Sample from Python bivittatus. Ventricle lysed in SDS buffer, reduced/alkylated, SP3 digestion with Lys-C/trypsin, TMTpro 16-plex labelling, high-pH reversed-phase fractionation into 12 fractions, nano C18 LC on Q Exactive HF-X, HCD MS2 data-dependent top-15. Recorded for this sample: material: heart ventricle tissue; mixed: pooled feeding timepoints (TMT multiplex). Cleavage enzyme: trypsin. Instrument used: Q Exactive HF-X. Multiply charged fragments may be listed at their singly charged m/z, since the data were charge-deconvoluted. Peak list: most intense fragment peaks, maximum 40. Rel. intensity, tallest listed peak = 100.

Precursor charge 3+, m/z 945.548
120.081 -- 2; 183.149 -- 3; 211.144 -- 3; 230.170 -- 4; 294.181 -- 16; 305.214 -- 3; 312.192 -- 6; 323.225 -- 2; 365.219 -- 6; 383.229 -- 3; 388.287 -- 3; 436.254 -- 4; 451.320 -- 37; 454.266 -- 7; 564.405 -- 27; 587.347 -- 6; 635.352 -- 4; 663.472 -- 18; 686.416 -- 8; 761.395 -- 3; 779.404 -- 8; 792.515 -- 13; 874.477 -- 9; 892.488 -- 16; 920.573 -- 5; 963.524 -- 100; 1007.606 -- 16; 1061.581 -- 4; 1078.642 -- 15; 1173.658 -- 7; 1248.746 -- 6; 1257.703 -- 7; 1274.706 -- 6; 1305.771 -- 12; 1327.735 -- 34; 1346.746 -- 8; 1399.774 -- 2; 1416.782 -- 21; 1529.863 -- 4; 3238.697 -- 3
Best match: (tmtpro)-MAQGSLAPLTAALGGIASQEVLK(tmtpro)
Assignment confidence: 99%
Next best: none found
Monoisotopic mass: 2833.6232 Da | Share of listed intensity explained: 88% | Bond coverage: 17 of 22 | Organism: Python bivittatus
What each peak is:
mz,ion
183.15,internal PL-CO
211.14,internal PL
294.18,internal PLT-H2O
305.21,intact tag
312.19,internal PLT
383.23,internal APLT
436.25,b1
451.32,y1
454.27,internal PLTAA
564.41,y2
635.35,b3
663.47,y3
761.40,b5-H2O
779.40,b5
792.52,y4
874.48,b6-H2O
892.49,b6
920.57,y5
963.52,b7
1007.61,y6
1078.64,y7
1173.66,b9
1248.75,y9
1274.71,b10
1305.77,y10
1327.74,b11-H2O
1416.78,b12
1529.86,b13